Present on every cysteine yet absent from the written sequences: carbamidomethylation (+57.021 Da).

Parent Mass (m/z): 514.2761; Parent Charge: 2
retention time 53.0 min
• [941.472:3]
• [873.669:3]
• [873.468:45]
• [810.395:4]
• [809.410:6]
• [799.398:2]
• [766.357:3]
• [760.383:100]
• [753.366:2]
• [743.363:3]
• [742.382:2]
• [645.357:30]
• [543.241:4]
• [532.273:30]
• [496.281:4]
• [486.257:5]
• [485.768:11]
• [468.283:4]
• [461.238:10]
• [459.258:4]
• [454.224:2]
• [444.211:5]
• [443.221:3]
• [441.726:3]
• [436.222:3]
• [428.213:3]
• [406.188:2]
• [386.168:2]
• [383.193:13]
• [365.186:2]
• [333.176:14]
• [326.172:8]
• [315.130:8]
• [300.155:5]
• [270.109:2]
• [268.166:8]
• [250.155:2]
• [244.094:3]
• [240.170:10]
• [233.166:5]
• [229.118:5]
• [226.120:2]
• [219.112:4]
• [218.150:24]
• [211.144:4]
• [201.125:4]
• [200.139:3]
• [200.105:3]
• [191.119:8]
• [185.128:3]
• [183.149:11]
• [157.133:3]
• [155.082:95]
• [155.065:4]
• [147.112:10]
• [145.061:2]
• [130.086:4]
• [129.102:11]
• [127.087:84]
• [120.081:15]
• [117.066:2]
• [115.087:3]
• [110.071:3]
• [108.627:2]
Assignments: 147.11 y1; 218.15 y2; 333.18 y3; 461.24 y4; 532.27 y5; 645.36 y6; 760.38 y7; 873.47 y8; 485.77 y9++; 155.08 b2; 268.17 b3; 383.19 b4; 496.28 b5; 810.40 b8; 129.10 y1-H2O; 130.09 y1-NH3; 200.14 y2-H2O; 201.13 y2-NH3; 443.22 y4-H2O; 444.21 y4-NH3; 742.38 y7-H2O; 743.36 y7-NH3; 250.16 b3-H2O; 365.19 b4-H2O; 127.09 a2; 240.17 a3; 468.28 a5; 157.13 int. LA-CO; 183.15 int. PI-CO; 185.13 int. LA; 200.11 int. AQ; 211.14 int. PI; 229.12 int. ID; 244.09 int. QD; 300.16 int. DLA; 315.13 int. AQD; 326.17 int. PID; 386.17 int. AQDA; 428.21 int. DLAQ
Peptide: GPIDLAQDAK
Match confidence: confident
Other contenders: n/a
PTMs: none | Molecular formula: C44H74N12O16 | Calculated monoisotopic mass: 1026.5346 Da | Error: +3.0 ppm | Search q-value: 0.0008 | Protein's organism: Ramazzottius varieornatus | Precursor neutral mass: 1026.538 Da | Peptide ends: one end was not made by the enzyme | Residues the ladder does not order: none

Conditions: The study covers Ramazzottius varieornatus and Hypsibius exemplaris. The sample: material: storage cells; treatment: starved 48 h. Digestion was done with trypsin. Instrument and fragmentation method: Orbitrap Exploris 480, HCD.